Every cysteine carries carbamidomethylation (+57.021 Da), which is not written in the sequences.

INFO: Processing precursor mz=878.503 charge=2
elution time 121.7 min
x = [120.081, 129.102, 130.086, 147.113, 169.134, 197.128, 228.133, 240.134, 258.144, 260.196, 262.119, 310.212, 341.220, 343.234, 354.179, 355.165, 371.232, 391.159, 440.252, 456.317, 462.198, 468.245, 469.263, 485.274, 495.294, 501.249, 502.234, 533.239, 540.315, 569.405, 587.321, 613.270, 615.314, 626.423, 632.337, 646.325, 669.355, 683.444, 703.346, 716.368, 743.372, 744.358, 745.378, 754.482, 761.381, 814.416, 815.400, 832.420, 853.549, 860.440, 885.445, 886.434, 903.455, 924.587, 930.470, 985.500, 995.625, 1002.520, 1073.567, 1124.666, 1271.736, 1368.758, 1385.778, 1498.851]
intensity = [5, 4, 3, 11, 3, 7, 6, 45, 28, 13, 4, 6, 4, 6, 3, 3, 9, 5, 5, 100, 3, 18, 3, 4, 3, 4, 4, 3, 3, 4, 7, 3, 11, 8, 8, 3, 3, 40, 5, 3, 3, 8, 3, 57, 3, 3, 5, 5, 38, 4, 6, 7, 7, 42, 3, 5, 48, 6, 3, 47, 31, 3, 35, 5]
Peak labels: {"imm(F)": 120.081, "y1-H2O": 129.102, "y1-NH3": 130.086, "y1": 147.113, "int PV-CO": 169.134, "int PV": 197.128, "int LN": 228.133, "b3-H2O": 240.134, "b3": 258.144, "y2": 260.196, "int NF": 262.119, "int IPV": 310.212, "int LLN": 341.220, "a4": 343.234, "b4": 371.232, "int NFE": 391.159, "y4": 456.317, "int NFEA": 462.198, "b5-NH3": 468.245, "b5": 485.274, "y5": 569.405, "b6-NH3": 615.314, "y6": 626.423, "b6": 632.337, "y7": 683.444, "b7-H2O": 743.372, "b7-NH3": 744.358, "y8": 754.482, "b7": 761.381, "b8-H2O": 814.416, "b8-NH3": 815.400, "b8": 832.420, "y9": 853.549, "b9-H2O": 885.445, "b9-NH3": 886.434, "b9": 903.455, "y10": 924.587, "b10-NH3": 985.500, "y11": 995.625, "b10": 1002.520, "b11": 1073.567, "y12": 1124.666, "y13": 1271.736, "y14-NH3": 1368.758, "y14": 1385.778, "y15": 1498.851}
Interpretation: GSLLNFEAAVAGGIPVIK
P(correct): 0.99
Formula: C81H134N20O23
Explained intensity: 92%
Bond coverage: 14 of 17
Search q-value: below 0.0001
Observed mass: 1754.991 Da

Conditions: The peptides come from proteins digested with trypsin. Mass spectrometer: Orbitrap Exploris 480. Fragmentation method: HCD.